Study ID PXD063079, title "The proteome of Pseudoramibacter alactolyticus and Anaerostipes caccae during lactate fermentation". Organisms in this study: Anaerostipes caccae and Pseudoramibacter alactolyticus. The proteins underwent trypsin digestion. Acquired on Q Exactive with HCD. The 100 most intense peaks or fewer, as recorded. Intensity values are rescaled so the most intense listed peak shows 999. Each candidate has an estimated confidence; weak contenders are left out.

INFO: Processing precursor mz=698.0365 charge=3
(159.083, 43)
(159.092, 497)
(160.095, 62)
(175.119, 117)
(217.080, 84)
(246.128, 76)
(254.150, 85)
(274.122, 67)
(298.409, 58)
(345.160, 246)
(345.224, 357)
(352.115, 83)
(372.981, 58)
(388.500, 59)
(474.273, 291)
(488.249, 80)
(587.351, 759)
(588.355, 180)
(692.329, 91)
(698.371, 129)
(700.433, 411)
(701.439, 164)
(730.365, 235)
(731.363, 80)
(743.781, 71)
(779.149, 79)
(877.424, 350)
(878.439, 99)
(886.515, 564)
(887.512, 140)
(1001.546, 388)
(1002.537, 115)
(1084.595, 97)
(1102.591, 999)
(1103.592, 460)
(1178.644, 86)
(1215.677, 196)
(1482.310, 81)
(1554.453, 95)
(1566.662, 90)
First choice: LAC(cam)IGTNFITDWLLEGIR 0.99
Modified residues: carbamidomethylation on C3
Monoisotopic mass: 2091.0823 Da
Precursor error: +2.6 ppm
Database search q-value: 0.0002
From protein: Oxidoreductase, NAD-binding domain protein (ANACAC_00074, B0M947)
Location: 4-21
Organism: Anaerostipes caccae
Order not shown by the fragments: L1-C3, I4-N7, G16-I17
Interpreted peaks: 159.09 = Imm-W | 160.10 = Imm-W M+1 | 175.12 = y1 | 217.08 = int(TD) | 246.13 = int(C(cam)I-CO) | 274.12 = int(C(cam)I) | 345.16 = b3 | 345.22 = y3 | 474.27 = y4 | 587.35 = y5 | 588.36 = y5 M+1 | 700.43 = y6 | 701.44 = y6 M+1 | 730.37 = b7 | 731.36 = b7 M+1 | 877.42 = b8 | 886.52 = y7 | 887.51 = y7 M+1 | 1001.55 = y8 | 1102.59 = y9 | 1103.59 = y9 M+1 | 1215.68 = y10